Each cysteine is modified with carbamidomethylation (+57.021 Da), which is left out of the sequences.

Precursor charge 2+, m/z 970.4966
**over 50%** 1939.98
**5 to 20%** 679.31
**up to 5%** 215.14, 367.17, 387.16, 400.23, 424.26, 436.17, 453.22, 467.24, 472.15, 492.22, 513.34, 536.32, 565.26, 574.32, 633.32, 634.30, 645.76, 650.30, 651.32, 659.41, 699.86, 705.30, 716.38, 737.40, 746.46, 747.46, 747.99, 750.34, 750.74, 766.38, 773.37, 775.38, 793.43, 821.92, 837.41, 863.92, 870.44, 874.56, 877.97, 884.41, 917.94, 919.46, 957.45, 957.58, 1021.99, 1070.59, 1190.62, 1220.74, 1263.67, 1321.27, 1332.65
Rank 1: ANIGDAHAMGQQPITFLR (90%)
Formula: C84H134N26O25S; Mass error: +2.7 ppm; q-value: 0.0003; Protein: Alanine aminotransferase 2 (Gpt2, Q8BGT5); Position in protein: 93-110; Measured neutral mass: 1938.979 Da
Peak assignments: 453.22 is b5-H2O; 536.32 is y4; 651.32 is a7; 679.31 is b7; 699.86 is y12++; 746.46 is y6; 750.34 is b8; 877.97 is y16++; 1190.62 is y10; 1939.98 is prec

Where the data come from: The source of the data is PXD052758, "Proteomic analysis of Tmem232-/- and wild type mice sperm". Species of origin: Mus musculus. Recorded for this sample: material: sperm from caudal epididymis; time: 8 weeks old; multiplexed genotypes: Tmem232 knockout and wild type. The digest was prepared with trypsin. Acquisition instrument: timsTOF Pro. Multiply charged fragments may be listed at their singly charged m/z, since the data were charge-deconvoluted.